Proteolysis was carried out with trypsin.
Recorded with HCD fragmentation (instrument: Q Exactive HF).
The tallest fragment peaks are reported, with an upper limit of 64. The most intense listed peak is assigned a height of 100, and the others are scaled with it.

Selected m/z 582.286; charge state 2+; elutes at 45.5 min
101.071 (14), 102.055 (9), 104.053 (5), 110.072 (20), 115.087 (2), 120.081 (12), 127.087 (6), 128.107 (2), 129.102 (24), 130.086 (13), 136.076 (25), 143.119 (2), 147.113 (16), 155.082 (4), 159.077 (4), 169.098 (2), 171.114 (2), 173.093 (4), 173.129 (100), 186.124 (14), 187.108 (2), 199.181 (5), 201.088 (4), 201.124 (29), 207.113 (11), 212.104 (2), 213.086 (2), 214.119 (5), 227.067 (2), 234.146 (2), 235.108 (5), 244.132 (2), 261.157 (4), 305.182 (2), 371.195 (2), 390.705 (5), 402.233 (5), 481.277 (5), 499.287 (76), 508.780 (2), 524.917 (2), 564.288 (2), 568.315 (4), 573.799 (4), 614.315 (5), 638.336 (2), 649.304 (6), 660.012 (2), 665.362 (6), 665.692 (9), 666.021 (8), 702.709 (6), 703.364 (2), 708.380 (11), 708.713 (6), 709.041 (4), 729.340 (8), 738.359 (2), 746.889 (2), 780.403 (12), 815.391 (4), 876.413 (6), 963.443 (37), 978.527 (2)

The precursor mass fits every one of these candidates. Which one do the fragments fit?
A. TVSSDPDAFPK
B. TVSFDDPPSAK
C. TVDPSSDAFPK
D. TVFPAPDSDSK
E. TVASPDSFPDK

Choice B (TVSFDDPPSAK). Match counts for b and y ions: 4 for A, 9 for B, 3 for C, 5 for D and 3 for E.

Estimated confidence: 99%
Peak assignments: {"imm F": 120.081, "y1-H2O": 129.102, "y1-NH3": 130.086, "y1": 147.113, "int(SA)": 159.077, "int(VS-H2O)": 169.098, "a2": 173.129, "int(VS)": 187.108, "b2": 201.124, "int(SF-CO)": 207.113, "int(DP)": 213.086, "int(SF)": 235.108, "y3": 305.182, "y4": 402.233, "y5-H2O": 481.277, "y5": 499.287, "y6": 614.315, "y7": 729.340, "y8": 876.413, "y9": 963.443}